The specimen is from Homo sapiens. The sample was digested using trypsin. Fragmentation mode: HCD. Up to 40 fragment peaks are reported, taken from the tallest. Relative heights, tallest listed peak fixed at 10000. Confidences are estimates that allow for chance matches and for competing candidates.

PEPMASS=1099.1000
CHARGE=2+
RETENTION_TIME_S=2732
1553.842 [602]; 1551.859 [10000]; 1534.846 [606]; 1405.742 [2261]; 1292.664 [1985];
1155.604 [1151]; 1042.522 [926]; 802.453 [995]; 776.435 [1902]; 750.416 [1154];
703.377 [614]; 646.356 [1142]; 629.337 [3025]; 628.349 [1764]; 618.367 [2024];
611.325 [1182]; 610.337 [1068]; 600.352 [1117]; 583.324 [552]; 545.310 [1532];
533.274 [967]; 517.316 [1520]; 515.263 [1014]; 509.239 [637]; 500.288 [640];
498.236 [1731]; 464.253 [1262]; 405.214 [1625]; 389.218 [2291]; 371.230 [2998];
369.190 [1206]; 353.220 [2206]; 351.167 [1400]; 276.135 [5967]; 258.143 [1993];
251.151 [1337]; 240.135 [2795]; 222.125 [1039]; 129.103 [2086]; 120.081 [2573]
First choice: EKFQIPPNAELKYELHLK
Estimated probability: 0.90
Mods: none | Formula: C103H161N25O28 | Theoretical neutral mass: 2196.1943 Da | Source protein: Peptidyl-prolyl cis-trans isomerase FKBP4 (FKBP4, Q02790) | Taxon: Homo sapiens | Precursor neutral mass: 2196.185 Da | Stretches of unproven order: E1-K2, P6-K12, Y13-K18
Peaks accounted for: 120.081 = F immonium | 129.103 = y1-H2O | 240.135 = b2-H2O | 251.151 = internal LH | 258.143 = b2 | 276.135 = internal FQ | 353.220 = internal ELK-H2O | 371.230 = internal ELK | 389.218 = internal FQI | 405.214 = b3 | 509.239 = internal PPNAE | 515.263 = b4-H2O | 517.316 = internal KFQI | 533.274 = b4 | 618.367 = a5 | 628.349 = b5-H2O | 629.337 = b5-NH3 | 646.356 = b5 | 776.435 = y13++ | 802.453 = y6 | 1534.846 = y13-NH3 | 1551.859 = y13